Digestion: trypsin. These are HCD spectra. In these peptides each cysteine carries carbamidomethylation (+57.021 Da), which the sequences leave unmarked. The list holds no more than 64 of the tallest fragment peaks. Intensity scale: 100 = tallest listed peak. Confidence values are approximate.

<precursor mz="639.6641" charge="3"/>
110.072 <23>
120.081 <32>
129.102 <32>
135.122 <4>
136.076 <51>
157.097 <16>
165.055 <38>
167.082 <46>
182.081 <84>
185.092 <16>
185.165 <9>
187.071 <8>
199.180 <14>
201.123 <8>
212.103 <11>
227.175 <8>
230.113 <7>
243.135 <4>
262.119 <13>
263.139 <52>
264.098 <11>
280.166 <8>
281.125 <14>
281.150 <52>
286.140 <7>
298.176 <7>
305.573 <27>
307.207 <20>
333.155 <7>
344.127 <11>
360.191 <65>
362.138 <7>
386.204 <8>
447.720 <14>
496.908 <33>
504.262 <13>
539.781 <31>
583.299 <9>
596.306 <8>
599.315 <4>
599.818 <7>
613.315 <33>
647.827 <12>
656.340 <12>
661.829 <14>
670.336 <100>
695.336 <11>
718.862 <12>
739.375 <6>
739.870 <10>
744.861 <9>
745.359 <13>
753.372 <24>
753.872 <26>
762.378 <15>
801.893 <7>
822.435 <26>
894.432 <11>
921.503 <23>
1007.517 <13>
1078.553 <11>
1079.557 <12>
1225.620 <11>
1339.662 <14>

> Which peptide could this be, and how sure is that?
ADKAELEHIAFNPSLVY
Assignment confidence: very strong

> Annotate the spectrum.
imm. H = 110.07; imm. F = 120.08; imm. Y = 136.08; y1 = 182.08; b4-NH3++ = 185.09; b2 = 187.07; int(SL) = 201.12; int(NP) = 212.10; int(EL) = 243.14; int(FN) = 262.12; y2-H2O = 263.14; int(PSL-H2O) = 280.17; y2 = 281.15; int(PSL) = 298.18; int(AFN) = 333.16; b4 = 386.20; b8++ = 447.72; b9++ = 504.26; b10++ = 539.78; b11++ = 613.32; b12-NH3++ = 661.83; b12++ = 670.34; b13++ = 718.86; b14-H2O++ = 753.37; b14-NH3++ = 753.87; b14++ = 762.38; b8 = 894.43; b9 = 1007.52; b10 = 1078.55; b10 iso1 = 1079.56; b11 = 1225.62; b12 = 1339.66

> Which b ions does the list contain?
b2, b4, b8, b9, b10, b11, b12, b13 and b14.

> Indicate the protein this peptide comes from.
Collagen alpha-3(VI) chain (Col6a3, E9PWQ3), residues 780 to 796.

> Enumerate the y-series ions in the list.
y1 and y2.